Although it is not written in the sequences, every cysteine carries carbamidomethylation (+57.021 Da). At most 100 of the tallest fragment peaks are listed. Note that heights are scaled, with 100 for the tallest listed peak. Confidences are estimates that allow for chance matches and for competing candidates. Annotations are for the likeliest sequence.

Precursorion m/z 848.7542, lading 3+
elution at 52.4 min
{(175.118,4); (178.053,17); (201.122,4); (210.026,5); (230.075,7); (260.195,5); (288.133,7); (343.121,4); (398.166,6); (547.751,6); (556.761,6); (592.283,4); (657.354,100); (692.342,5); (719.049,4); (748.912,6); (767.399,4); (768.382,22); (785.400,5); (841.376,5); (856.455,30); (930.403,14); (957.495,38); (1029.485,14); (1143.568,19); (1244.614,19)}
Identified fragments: 201.12 [int VT] | 230.08 [b2] | 260.20 [y2] | 288.13 [int TW] | 398.17 [int PGNE] | 657.35 [y6] | 767.40 [y7-H2O] | 768.38 [y7-NH3] | 785.40 [y7] | 841.38 [b8-H2O] | 856.46 [y8] | 930.40 [b9] | 957.50 [y9] | 1029.49 [b10] | 1143.57 [y10] | 1244.61 [y11]
Plausible peptides:
1) DNGTQITEAVTAVTWTAQPGNELK, probability 0.90
Modifications: none; Elemental formula: C109H174N30O40; Matched intensity: 83%; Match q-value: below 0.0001; Organism: Amycolatopsis mediterranei

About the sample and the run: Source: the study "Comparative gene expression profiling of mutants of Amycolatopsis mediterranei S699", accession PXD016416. Species: Amycolatopsis mediterranei S699. The sample: material: cells. Protein cleavage by trypsin. Instrument of acquisition: Q Exactive.